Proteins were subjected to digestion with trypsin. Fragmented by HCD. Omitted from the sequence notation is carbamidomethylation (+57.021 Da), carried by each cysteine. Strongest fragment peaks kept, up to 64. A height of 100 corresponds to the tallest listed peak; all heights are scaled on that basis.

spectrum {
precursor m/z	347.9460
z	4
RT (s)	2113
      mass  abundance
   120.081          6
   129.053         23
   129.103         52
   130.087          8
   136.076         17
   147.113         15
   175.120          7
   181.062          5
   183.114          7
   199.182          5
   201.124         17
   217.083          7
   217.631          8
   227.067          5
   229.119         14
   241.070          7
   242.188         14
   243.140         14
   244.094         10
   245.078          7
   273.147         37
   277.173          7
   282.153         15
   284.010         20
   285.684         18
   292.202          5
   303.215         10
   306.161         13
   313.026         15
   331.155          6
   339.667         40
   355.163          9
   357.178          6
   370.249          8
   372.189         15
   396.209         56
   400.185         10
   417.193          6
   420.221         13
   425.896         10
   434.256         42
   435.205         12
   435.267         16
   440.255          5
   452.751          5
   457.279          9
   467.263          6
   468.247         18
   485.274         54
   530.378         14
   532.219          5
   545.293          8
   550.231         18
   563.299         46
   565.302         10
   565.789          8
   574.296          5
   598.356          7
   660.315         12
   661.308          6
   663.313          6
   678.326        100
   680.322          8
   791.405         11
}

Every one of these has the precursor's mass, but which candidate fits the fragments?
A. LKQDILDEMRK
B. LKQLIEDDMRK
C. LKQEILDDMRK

The answer is A. Matched b and y ions by option: 18 for A, 8 for B and 8 for C.

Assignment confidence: firm
Peak labels:
y1	147.113
y2	303.215
y3	434.256
y3^2	217.631
y4	563.299
y4^2	282.153
y5	678.326
y5^2	339.667
y6	791.405
y6^2	396.209
y7^2	452.751
y9^2	574.296
y10^3	425.896
b2	242.188
b3	370.249
b4	485.274
b4^2	243.140
b5	598.356
y1-18	129.103
y1-17	130.087
y4-18	545.293
y4-18^2	273.147
y5-18	660.315
y5-17^2	331.155
b4-18	467.263
b4-17	468.247
a4	457.279
int(DI-28)	201.124
int(DE-28)	217.083
int(DE-18)	227.067
int(DI)	229.119
int(QD)	244.094
int(DE)	245.078
int(QDI)	357.178
int(KQD)	372.189
int(EMR)	417.193
int(DEMR)	532.219